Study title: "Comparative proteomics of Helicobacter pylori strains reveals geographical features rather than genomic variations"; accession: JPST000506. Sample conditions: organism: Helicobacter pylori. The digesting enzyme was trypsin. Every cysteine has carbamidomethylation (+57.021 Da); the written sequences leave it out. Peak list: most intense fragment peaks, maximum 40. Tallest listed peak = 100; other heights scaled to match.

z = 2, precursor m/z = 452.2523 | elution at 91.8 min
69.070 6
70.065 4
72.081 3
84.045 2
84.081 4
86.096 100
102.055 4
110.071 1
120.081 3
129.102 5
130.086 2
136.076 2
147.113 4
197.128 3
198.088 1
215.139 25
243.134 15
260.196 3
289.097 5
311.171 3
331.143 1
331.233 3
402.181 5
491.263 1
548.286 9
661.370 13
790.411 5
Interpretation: IEIGCAIK
Confidence in the match: almost certain
Molecular formula: C39H70N10O12S
Intensity explained: 89%
Bonds covered: 7 of 7
Annotation: 147.113 [y1] | 260.196 [y2] | 331.233 [y3] | 491.263 [y4] | 548.286 [y5] | 661.370 [y6] | 790.411 [y7] | 243.134 [b2] | 129.102 [y1-H2O] | 130.086 [y1-NH3] | 215.139 [a2] | 289.097 [internal GCA] | 331.143 [internal IGC] | 402.181 [internal IGCA] | 84.045 [Imm-E-H2O] | 84.081 [Imm-K-NH3] | 86.096 [Imm-L/I] | 102.055 [Imm-E]